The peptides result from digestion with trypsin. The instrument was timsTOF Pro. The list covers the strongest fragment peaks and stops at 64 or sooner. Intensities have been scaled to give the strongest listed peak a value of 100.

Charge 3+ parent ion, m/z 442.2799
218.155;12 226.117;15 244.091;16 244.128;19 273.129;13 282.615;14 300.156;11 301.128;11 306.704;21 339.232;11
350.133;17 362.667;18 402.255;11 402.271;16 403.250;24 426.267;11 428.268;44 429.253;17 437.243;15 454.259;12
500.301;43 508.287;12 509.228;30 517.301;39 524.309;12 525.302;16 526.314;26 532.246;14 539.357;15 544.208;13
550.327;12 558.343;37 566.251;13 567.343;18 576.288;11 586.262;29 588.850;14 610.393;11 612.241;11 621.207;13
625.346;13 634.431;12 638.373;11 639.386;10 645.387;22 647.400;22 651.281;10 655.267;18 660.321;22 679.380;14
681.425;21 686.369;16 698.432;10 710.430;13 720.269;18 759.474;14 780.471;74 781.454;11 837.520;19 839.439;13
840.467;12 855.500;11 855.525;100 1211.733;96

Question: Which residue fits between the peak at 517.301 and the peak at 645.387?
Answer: The gap is 128.086, which matches lysine (K), residue mass 128.095.

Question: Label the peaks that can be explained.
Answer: 855.53 -> y8 | 1211.73 -> y11 | 428.27 -> y8(2+) | 517.30 -> y5 | 645.39 -> y6 | 837.52 -> y8-H2O | 567.34 -> b5 | 402.27 -> y4 | 525.30 -> internal-PLKDA | 539.36 -> a5 | 550.33 -> b5-NH3 | 300.16 -> internal-DAL

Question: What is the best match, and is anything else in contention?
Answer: LLDKPLKDALAK, very strong

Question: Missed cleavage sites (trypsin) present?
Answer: It contains 1, located after K7.